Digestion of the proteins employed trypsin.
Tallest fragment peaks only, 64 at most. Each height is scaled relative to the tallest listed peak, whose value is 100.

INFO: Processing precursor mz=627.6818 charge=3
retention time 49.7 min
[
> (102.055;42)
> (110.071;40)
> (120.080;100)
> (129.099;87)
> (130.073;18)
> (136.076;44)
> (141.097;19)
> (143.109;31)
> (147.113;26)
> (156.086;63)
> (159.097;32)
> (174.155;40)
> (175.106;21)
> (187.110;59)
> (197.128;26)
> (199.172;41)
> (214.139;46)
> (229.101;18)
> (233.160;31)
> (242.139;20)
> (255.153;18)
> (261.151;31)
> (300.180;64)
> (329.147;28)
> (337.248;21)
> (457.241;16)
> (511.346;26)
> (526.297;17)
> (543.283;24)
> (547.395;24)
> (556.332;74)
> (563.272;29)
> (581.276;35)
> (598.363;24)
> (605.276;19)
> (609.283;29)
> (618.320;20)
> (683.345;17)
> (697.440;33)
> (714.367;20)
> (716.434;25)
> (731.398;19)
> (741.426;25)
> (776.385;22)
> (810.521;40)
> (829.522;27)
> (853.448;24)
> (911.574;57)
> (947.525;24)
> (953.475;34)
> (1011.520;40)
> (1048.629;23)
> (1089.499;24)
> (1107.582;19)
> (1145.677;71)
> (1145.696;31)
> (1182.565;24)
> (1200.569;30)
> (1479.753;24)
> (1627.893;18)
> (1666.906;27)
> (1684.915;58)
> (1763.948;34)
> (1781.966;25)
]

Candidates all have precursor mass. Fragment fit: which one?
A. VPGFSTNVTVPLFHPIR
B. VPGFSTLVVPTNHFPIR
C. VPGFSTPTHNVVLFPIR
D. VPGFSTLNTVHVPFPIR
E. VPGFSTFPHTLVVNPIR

The answer is E. The b and y ion matches total 4 for A, 4 for B, 5 for C, 4 for D and 10 for E.

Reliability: 99%
Fragment matches:
  120.080 imm(F)
  1145.677 y(10)
  1684.915 y(15)
  911.574 y(8)
  110.071 imm(H)
  810.521 y(7)
  1763.948 y(16)-H2O
  697.440 y(6)
  1666.906 y(15)-H2O
  197.128 b(2)
  1781.966 y(16)
  598.363 y(5)
  1479.753 b(14)-NH3
  1048.629 y(9)
  1627.893 y(14)